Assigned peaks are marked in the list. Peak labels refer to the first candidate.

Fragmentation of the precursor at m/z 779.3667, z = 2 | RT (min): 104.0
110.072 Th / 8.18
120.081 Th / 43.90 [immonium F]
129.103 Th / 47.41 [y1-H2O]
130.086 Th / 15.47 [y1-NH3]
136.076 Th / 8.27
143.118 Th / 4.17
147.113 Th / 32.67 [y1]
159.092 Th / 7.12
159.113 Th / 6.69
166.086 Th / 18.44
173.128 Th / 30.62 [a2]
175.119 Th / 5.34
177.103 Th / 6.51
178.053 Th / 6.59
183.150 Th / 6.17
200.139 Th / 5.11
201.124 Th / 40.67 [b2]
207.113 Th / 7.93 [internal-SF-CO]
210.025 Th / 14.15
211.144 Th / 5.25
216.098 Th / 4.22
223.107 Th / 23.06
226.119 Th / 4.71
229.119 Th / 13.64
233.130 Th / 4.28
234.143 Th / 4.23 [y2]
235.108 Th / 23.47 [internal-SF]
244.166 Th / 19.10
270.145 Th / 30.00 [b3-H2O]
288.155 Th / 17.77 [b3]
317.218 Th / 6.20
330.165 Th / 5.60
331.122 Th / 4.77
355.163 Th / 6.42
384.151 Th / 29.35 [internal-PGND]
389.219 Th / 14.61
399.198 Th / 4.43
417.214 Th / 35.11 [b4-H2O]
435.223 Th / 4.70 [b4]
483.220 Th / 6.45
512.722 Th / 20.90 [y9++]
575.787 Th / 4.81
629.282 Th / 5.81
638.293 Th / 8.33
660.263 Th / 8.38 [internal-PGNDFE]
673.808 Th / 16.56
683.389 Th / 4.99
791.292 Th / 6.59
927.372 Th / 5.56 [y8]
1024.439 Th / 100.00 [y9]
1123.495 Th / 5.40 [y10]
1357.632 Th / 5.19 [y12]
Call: SLSFVPGNDFEMSK
Estimated confidence: 0.99
Modifications: none
Theoretical neutral mass: 1556.7181 Da
Precursor mass error: +0.5 ppm
Explained intensity: 66%
Bond coverage: 7 of 13
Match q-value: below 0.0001
Protein match: AT-rich interactive domain-containing protein 1A (ARID1A, O14497)
Location: 1990-2003
Organism: Homo sapiens
Order taken from the database: S1-L2, G7-M12

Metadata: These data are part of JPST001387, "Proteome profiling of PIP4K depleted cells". The sample material stems from Homo sapiens. The sample: strain: U2OS; material: cells. The digestion used trypsin. Analysis was carried out on Q Exactive.